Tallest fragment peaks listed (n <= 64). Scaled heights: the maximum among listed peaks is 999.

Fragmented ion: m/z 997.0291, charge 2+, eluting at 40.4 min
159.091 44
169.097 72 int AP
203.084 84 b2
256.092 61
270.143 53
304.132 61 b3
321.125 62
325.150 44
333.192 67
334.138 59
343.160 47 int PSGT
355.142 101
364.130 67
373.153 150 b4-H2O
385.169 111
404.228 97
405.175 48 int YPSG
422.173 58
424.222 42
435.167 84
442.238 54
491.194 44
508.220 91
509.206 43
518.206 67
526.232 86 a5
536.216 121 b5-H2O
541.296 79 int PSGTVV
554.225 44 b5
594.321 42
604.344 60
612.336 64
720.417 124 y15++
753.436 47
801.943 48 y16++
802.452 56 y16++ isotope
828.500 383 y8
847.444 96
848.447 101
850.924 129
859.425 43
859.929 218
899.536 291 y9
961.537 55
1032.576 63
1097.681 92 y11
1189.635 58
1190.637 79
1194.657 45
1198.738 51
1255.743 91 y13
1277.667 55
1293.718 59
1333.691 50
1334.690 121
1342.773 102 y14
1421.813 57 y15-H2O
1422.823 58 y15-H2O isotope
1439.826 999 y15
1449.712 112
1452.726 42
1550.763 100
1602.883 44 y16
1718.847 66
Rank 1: MATSYPSGTVVAPMAGLLVK
ID confidence: 99%
PTMs: none
Chemical formula: C89H149N21O26S2
Precursor error: +0.6 ppm
Explained intensity: 51%
Bond coverage: 9 of 19
Stretches of unproven order: M1-A2, G8-T9, P13-K20

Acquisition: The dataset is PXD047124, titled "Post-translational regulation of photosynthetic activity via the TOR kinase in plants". This one is from Nicotiana benthamiana. Conditions of this sample: material: leaf; treatment: biotin labelling; extract: streptavidin enrichment of biotinylated proteins. Protein cleavage by trypsin. Which instrument and fragmentation? Q Exactive and HCD.